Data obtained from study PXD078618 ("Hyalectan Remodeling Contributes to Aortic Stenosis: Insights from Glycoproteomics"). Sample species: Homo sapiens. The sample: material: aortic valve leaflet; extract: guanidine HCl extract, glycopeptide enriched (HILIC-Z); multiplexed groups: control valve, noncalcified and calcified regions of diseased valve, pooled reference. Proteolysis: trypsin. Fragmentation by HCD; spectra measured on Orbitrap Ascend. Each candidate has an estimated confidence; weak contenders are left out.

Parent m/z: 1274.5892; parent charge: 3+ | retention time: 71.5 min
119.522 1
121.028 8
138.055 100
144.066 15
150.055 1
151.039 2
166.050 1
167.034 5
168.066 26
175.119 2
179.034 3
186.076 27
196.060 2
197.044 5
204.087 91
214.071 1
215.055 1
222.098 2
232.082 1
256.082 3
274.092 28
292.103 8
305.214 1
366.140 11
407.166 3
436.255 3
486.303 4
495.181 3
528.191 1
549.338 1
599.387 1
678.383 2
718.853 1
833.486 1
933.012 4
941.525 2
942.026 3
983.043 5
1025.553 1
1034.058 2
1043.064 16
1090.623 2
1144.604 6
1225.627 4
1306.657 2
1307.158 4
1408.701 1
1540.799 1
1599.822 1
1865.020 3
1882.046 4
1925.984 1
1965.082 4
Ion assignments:
| m/z | ion |
|---|---|
| 138.055 | ox HexNAc fragment |
| 204.087 | ox HexNAc |
| 186.076 | ox HexNAc-H2O |
| 168.066 | ox HexNAc-2H2O |
| 1043.064 | Y1++ |
| 144.066 | ox HexNAc fragment |
| 366.140 | ox HexHexNAc |
| 1144.604 | Y2++ |
| 1307.158 | Y4++ 13C |
| 486.303 | y_4+ |
| 1225.627 | Y3++ |
| 1882.046 | Y0+ |
| 942.026 | Y0++ 13C |
| 436.255 | b_1+ |
| 1306.657 | Y4++ |
| 175.119 | y_1+ |
| 941.525 | Y0++ |
| 678.383 | b_3+ |
| 1090.623 | y_10+ |
| 549.338 | b_2+ |
| 305.214 | cleaved tag |
| 833.486 | y_7+ |
| 599.387 | y_5+ |
| 528.191 | ox Hex2HexNAc |
Assignment: (+304.21)-MIENGSLSFLPTLR, glycosylated (about 1940 Da of glycan, composition uncertain), 90%